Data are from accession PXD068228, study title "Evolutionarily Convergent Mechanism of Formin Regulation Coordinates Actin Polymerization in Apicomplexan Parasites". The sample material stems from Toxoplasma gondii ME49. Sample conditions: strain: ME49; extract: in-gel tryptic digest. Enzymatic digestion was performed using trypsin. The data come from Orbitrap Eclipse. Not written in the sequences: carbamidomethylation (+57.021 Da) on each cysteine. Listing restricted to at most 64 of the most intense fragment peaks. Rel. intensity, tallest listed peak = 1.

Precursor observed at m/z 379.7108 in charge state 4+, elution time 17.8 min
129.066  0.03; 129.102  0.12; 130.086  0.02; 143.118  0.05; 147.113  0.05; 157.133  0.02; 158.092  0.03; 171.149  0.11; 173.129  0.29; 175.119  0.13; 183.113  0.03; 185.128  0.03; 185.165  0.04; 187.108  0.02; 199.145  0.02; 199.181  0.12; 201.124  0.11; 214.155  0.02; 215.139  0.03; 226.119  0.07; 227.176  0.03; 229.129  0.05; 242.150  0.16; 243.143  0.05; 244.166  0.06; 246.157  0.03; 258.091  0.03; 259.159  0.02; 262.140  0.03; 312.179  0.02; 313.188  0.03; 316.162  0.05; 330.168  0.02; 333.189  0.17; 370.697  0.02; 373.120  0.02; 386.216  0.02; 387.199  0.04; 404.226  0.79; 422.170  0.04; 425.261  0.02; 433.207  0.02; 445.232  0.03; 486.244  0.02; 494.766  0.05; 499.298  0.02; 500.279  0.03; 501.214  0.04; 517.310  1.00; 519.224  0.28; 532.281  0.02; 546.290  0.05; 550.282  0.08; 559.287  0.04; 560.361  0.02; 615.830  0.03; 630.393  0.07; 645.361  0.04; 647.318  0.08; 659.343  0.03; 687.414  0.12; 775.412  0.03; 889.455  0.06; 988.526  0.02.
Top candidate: VVSLEVNKKPCDK - 0.99
Theoretical neutral mass: 1514.8127 Da
Precursor error: +0.9 ppm
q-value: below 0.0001
Stretches of unproven order: none
Ion assignments: [(129.102, "y1-18"), (130.086, "y1-17"), (147.113, "y1"), (171.149, "a2"), (199.145, "b2"), (262.140, "y2"), (330.168, "internal-SLE"), (373.120, "internal-PCD"), (422.170, "y3"), (445.232, "y7^2"), (494.766, "y8^2"), (501.214, "y4-18"), (519.224, "y4"), (550.282, "y9-18^2"), (559.287, "y9^2"), (615.830, "y10^2"), (647.318, "y5"), (659.343, "y11^2"), (775.412, "y6"), (889.455, "y7"), (988.526, "y8")]